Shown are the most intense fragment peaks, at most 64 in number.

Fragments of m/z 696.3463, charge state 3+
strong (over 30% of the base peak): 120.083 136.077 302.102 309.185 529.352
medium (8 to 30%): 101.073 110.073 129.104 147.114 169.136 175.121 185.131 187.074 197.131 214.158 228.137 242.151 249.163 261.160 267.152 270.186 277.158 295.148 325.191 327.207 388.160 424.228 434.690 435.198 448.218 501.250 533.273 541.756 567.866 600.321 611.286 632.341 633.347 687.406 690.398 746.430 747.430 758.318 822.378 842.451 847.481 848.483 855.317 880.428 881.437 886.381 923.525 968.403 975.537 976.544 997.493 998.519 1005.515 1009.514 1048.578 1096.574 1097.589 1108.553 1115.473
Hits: {"SYHIVIEYPVQM(ox)YSGER": "firm"}
Molecular formula: C94H139N23O29S; Theoretical neutral mass: 2085.9830 Da; Error: +16.3 ppm; Explained intensity: 26%; Backbone bonds with an ion: 10 of 16; Observed mass: 2086.017 Da
Annotation: {"y1": 175.121, "y4": 448.218, "y5": 611.286, "y6": 758.318, "y7": 886.381, "y9^2": 541.756, "b3": 388.160, "b4": 501.250, "b5": 600.321, "b7": 842.451, "b8": 1005.515, "y7-64": 822.378, "y7-18^2": 434.690, "PVQ internal": 325.191, "imm. Q": 101.073, "imm. H": 110.073, "imm. Y": 136.077}

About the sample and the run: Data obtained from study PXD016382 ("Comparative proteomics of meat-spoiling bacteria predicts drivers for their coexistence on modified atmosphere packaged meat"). Experimental condition: material: bacterial cells; medium: meat simulation medium; time: exponential growth phase. Digestion of the proteins employed trypsin. Setup: Q Exactive HF-X, HCD.